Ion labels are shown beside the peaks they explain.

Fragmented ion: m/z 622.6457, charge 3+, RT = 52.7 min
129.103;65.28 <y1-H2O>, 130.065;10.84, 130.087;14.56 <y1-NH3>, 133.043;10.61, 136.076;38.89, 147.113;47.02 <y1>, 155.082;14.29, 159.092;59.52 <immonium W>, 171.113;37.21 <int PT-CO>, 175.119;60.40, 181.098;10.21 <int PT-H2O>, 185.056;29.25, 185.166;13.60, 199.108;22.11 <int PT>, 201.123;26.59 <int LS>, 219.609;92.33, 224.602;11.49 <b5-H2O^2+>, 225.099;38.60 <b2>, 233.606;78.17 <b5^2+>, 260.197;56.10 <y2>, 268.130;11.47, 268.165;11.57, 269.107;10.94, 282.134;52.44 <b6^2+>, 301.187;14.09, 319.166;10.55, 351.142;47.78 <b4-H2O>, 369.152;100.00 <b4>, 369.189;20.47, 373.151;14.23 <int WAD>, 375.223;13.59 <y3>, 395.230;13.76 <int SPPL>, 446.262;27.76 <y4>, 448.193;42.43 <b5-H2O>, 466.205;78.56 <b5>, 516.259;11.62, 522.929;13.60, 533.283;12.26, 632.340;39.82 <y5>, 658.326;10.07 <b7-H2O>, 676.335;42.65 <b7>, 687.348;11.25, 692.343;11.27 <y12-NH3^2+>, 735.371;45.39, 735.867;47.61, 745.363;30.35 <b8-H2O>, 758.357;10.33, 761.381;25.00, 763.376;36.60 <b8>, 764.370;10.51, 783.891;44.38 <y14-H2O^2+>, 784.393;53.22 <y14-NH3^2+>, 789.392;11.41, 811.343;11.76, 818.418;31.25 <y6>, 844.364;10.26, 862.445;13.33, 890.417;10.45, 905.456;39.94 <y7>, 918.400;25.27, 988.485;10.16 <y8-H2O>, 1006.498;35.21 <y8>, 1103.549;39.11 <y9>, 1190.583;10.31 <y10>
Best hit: HSGSPPLSPTSWWADLK
Confidence: 99%
Molecular formula: C86H124N22O25
Calculated mass: 1864.9108 Da
Cleavages seen: 14 of 16
Protein's organism: Mus musculus

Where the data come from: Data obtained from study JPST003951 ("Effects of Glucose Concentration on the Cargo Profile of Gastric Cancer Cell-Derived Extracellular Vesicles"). This one is from Mus musculus. Recorded for this sample: strain: GAN-KP gastric cancer cells; material: extracellular vesicles from conditioned medium. Peptides were produced with trypsin as the protease. The instrument was Q Exactive.